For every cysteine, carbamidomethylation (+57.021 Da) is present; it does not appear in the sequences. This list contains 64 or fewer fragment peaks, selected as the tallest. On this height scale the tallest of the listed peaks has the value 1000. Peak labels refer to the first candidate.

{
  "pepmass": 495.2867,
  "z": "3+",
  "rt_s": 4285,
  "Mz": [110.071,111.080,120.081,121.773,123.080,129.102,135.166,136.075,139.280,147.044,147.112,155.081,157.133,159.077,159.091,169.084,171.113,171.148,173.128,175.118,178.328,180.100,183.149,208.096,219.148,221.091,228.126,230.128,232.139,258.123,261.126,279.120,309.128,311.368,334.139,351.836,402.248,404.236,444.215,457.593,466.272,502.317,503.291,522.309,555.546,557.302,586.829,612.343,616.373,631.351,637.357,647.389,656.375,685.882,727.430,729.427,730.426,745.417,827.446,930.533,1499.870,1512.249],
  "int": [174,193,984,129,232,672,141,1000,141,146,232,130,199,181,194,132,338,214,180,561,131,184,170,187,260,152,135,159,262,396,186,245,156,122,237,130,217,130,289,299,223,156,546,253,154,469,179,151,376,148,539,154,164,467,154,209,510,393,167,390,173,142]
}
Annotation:
y(1) +R	175.118
y(3) +LN	402.248
y(4) +T	503.291
y(5) +I	616.373
y(6) +E	745.417
y(8) +GK	930.533
y(9) 2+ +L	522.309
y(10) 2+ +E	586.829
y(11) 2+ +T	637.357
y(12) 2+ +P	685.882
y(12) 3+	457.593
a(2)	183.149
Best match: IPTELGKEITLNR (0.99)
Modifications: none; Elemental formula: C65H114N18O21; Calculated mass: 1482.8406 Da; Share of listed intensity explained: 27%; Bond coverage: 10 of 12; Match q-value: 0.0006; Observed mass: 1482.838 Da; Order not shown by the fragments: G6-K7, L11-N12

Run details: Seawater sequentially filtered (10, 3, 0.2 µm); 0.2 µm filter proteins extracted, TCA precipitated, SDS-PAGE separated into 20 gel slices, in-gel trypsin digestion; label-free LC-MS/MS on Q Exactive. Conditions of this sample: organism: bacterioplankton community (unclassified bacteria); material: seawater, 0.2-3 µm filter fraction (free-living bacteria); setting: coastal North Sea, 1 m depth, spring phytoplankton bloom; time: sampling day 7; time of day: 9 pm (late); fraction: gel slice 20. Protein digestion was performed with trypsin. The mass spectrometer used was Q Exactive, with HCD as the fragmentation method.